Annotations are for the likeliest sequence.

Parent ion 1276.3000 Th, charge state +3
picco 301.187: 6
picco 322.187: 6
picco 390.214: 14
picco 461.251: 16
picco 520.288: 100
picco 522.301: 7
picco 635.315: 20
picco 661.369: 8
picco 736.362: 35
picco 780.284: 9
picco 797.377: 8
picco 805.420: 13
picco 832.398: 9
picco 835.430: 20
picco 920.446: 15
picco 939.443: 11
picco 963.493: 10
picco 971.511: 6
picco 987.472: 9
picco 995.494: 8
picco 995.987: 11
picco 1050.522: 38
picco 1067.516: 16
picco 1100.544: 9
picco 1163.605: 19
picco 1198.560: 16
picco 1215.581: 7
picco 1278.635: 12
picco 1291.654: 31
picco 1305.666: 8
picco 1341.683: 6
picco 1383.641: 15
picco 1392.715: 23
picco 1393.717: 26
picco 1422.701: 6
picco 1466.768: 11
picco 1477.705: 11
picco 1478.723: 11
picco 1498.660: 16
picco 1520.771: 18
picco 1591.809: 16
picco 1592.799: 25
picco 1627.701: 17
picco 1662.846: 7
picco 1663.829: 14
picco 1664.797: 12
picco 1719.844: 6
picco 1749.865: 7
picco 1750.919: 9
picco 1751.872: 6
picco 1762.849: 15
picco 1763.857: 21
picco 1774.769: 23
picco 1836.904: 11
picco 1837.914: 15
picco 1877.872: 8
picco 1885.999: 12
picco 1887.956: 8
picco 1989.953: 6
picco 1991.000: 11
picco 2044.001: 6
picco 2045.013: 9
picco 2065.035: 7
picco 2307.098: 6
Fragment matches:
520.288  y4
1050.522  y9
736.362  y6
1291.654  y11
1393.717  y12 isotope
1592.799  y14 isotope
1392.715  y12
1763.857  b16 isotope
835.430  y7
635.315  y5
1163.605  y10
1520.771  y13
1198.560  b11-NH3
1591.809  y14
1837.914  y17 isotope
1762.849  b16
995.987  b18^2
1836.904  y17
939.443  b17^2
1477.705  b13
963.493  y8
832.398  b15^2
987.472  b9
1877.872  b17
2065.035  y19
1215.581  b11
1662.846  y15
1749.865  y16
2307.098  b22
322.187  y2
Shortlist:
* LNFM[Oxidation]GSAHLIDYVDAVN[Deamidated]LSSAAQTQLSQVTDPTFR (tentative, 60%)
* LNFM[Oxidation]GSAHLIDYVDAVNLSSAAQTQLSQVTDPTFR at M+1 (speculative, 25%)
* other (speculative, 15%)
Deamidation and a 13C precursor both add about 1 Da.
Organism: Synechocystis sp.
Measured neutral mass: 3825.878 Da

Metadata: Organism(s): Synechocystis sp. PCC 6803 substr. GT-S. Sample conditions: treatment: BS3 chemical cross-linking. Proteolysis: trypsin. The mass spectrometer used for acquisition was Q Exactive HF.